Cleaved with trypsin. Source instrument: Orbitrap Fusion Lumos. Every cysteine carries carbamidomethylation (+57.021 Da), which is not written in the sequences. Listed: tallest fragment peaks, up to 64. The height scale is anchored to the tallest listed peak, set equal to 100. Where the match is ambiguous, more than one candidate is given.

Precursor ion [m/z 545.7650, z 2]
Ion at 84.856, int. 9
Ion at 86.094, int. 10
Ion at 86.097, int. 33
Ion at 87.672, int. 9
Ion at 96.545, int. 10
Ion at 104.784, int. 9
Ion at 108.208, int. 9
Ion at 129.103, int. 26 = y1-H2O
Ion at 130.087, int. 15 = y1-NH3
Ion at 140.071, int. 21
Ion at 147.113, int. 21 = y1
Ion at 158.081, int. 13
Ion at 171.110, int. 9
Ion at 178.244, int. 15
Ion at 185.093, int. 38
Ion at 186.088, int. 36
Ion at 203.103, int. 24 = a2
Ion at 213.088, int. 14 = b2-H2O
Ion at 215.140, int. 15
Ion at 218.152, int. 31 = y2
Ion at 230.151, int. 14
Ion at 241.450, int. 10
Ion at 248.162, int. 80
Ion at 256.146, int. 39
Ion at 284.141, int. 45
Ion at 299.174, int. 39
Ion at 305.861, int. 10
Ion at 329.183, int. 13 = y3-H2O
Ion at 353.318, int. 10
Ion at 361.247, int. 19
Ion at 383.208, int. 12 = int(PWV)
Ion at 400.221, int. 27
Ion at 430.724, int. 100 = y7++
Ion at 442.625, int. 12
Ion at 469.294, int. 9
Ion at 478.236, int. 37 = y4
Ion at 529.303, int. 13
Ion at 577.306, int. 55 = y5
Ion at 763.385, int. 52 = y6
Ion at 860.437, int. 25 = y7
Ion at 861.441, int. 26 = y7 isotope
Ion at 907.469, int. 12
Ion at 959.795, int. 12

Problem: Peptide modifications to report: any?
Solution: No, there is none to report.

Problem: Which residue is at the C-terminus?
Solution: Lysine, written K.

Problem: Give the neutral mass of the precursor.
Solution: Applying (m/z − 1.00728) × 2 yields 1089.515 Da.

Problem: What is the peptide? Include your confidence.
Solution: ETPWVMEAK (firm, 99%)